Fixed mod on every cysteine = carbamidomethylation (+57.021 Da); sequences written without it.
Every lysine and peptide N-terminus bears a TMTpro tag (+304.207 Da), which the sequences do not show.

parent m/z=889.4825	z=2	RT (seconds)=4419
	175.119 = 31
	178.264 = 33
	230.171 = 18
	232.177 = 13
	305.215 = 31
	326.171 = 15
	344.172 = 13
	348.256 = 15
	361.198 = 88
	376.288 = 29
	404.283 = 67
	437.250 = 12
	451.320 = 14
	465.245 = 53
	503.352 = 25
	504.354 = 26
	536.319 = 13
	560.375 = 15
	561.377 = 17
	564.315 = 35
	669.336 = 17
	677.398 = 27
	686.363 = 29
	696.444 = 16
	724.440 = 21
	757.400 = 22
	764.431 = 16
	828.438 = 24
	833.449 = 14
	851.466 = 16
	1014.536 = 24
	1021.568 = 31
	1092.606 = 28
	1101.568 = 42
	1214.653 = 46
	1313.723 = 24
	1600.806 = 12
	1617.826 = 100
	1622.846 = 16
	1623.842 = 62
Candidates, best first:
1. CVLSSVAAPVEWR 99%
Elemental formula: C73[13C]7H129N19[15N]2O22S
Calculated monoisotopic mass: 1776.9517 Da
Share of listed intensity explained: 57%
Cleavages seen: 10 of 12
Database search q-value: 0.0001
Protein: Obscurin (Obscn, A2AAJ9)
Species: Mus musculus
Order not shown by the fragments: P9-E11
Peak labels: y1 (175.12), y2 (361.20), y5 (686.36), y6 (757.40), y7 (828.44), y9 (1014.54), y10 (1101.57), y11 (1214.65), y12 (1313.72), b1 (465.25), b2 (564.32), b3 (677.40), b4 (764.43), b5 (851.47), b7 (1021.57), b8 (1092.61), y2-17 (344.17), y5-17 (669.34), b5-18 (833.45), a1 (437.25), a2 (536.32), internal PVE (326.17), cleaved tag (305.22)

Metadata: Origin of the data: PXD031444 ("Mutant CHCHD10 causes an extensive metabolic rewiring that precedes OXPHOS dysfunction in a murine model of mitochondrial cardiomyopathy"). The sample was prepared from Mus musculus. Conditions of this sample: material: heart. Peptides were generated by digestion with trypsin. Fragmentation by HCD; spectra measured on Orbitrap Fusion Lumos.